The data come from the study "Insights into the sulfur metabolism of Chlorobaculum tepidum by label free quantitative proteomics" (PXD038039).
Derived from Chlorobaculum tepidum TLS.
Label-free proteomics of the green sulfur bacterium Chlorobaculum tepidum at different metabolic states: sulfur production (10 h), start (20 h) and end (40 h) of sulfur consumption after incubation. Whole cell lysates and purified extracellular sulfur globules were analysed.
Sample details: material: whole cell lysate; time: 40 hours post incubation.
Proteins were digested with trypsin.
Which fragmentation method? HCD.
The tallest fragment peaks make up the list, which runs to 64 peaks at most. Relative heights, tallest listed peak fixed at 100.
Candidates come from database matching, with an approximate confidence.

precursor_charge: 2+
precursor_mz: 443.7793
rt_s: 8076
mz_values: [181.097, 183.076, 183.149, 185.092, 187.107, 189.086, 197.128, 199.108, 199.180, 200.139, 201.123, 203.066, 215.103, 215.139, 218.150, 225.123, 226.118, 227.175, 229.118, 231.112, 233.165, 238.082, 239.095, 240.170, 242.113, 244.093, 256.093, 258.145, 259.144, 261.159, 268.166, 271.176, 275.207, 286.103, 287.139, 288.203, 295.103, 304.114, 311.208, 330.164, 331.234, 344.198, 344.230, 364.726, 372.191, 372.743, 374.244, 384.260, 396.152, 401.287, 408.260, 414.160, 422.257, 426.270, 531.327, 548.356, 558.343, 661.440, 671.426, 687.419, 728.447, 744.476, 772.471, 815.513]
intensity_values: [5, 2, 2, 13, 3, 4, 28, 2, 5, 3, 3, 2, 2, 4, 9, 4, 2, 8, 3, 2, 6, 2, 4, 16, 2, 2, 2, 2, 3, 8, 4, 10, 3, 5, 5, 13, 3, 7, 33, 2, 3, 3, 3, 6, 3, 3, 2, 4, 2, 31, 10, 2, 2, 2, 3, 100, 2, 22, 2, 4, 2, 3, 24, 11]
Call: AAT[Dehydrated]LFLLR (fairly confident, 90%)
Molecular formula: C43H71N11O9
Theoretical neutral mass: 885.5436 Da
Share of listed intensity explained: 57%
Bond coverage: 6 of 7
Protein: Oxidoreductase, short-chain dehydrogenase/reductase family (CT1774, Q8KBL2)
Residues: 597-604
Observed mass: 885.544 Da
Order not shown by the fragments: L7-R8
Assigned peaks:
  548.356 y4
  401.287 y3
  197.128 T[Dehydrated]L internal
  661.440 y5
  288.203 y2
  815.513 y7
  408.260 y7^2
  271.176 y2-NH3
  261.159 LF internal
  227.175 LL internal
  233.165 LF-CO internal
  199.180 LL-CO internal
  268.166 AT[Dehydrated]L internal
  384.260 y3-NH3
  372.743 y6^2
  744.476 y6
  344.198 T[Dehydrated]LF internal
  531.327 y4-NH3
  226.118 b3
  374.244 LFL internal